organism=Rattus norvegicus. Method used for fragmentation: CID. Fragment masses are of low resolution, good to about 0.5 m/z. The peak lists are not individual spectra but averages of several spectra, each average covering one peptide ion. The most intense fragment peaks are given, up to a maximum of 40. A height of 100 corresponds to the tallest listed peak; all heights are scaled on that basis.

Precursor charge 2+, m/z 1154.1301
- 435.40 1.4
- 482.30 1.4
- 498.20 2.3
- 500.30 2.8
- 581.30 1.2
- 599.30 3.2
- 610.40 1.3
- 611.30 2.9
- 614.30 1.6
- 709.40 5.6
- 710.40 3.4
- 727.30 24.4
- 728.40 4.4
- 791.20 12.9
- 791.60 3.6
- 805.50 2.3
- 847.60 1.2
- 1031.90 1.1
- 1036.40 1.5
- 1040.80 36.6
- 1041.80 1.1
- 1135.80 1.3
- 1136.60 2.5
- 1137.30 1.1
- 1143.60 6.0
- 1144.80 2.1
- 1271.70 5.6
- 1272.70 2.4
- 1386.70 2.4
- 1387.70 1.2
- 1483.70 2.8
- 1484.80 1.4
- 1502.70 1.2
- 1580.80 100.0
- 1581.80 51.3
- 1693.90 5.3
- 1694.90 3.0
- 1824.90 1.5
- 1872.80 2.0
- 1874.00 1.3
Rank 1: VQPSAMLPPDQPQITGLVLFR [99%]
Formula: C105H171N27O29S
Calculated monoisotopic mass: 2306.2457 Da
Bonds covered: 9 of 20
Protein's organism: Rattus norvegicus
Order not fixed by the main ion series: V1-Q2, P3-M6, P12-I14, T15-V18, L19-R21
Assignments:
- 435.40 1.4 "unknown"
- 482.30 1.4 "unknown"
- 498.20 2.3 "unknown"
- 500.30 2.8 "unknown"
- 581.30 1.2 "unknown"
- 599.30 3.2 "unknown"
- 610.40 1.3 "unknown"
- 611.30 2.9 "unknown"
- 614.30 1.6 "b6"
- 709.40 5.6 "b7-H2O"
- 710.40 3.4 "unknown"
- 727.30 24.4 "b7"
- 728.40 4.4 "b7 isotope"
- 791.20 12.9 "y14++"
- 791.60 3.6 "unknown"
- 805.50 2.3 "y7"
- 847.60 1.2 "unknown"
- 1031.90 1.1 "unknown"
- 1036.40 1.5 "b10"
- 1040.80 36.6 "y19++"
- 1041.80 1.1 "unknown"
- 1135.80 1.3 "unknown"
- 1136.60 2.5 "a11"
- 1137.30 1.1 "unknown"
- 1143.60 6.0 "y10"
- 1144.80 2.1 "unknown"
- 1271.70 5.6 "y11"
- 1272.70 2.4 "y11 isotope"
- 1386.70 2.4 "y12"
- 1387.70 1.2 "y12 isotope"
- 1483.70 2.8 "y13"
- 1484.80 1.4 "unknown"
- 1502.70 1.2 "b14"
- 1580.80 100.0 "y14"
- 1581.80 51.3 "y14 isotope"
- 1693.90 5.3 "y15"
- 1694.90 3.0 "y15 isotope"
- 1824.90 1.5 "unknown"
- 1872.80 2.0 "b18"
- 1874.00 1.3 "b18 isotope"